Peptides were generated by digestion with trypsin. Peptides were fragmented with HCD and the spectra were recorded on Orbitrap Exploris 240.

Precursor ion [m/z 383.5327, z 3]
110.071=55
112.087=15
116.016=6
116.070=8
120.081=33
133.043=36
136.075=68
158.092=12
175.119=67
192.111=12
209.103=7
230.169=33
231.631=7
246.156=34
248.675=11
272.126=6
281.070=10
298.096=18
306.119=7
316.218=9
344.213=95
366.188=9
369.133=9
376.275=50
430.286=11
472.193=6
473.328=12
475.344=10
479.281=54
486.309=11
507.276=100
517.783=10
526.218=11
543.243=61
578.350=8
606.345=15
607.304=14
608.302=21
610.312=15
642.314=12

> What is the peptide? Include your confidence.
* [+229.1629]-NYVC[+57.0215]HAR - 99%

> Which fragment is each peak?
175.119 y1, 246.156 y2, 192.111 y3++, 543.243 y4, 272.126 y4++, 642.314 y5, 344.213 b1, 507.276 b2, 606.345 b3, 158.092 y1-NH3, 366.188 y3-NH3, 526.218 y4-NH3, 316.218 a1, 479.281 a2, 578.350 a3, 209.103 internal-HA, 298.096 internal-C[+57.0215]H, 369.133 internal-C[+57.0215]HA, 110.071 imm. H, 112.087 imm. R-NH3, 133.043 imm. C(cam), 136.075 imm. Y, 230.169 whole tag

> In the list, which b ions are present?
b1, b2 and b3.

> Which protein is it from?
Interleukin-1 receptor accessory protein (Il1rap, Q61730), residues 329 to 335.

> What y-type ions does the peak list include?
y1, y2, y3, y4 and y5.

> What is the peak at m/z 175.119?
Peak at m/z 175.119, assigned y1: the last residue (R), charge 1+.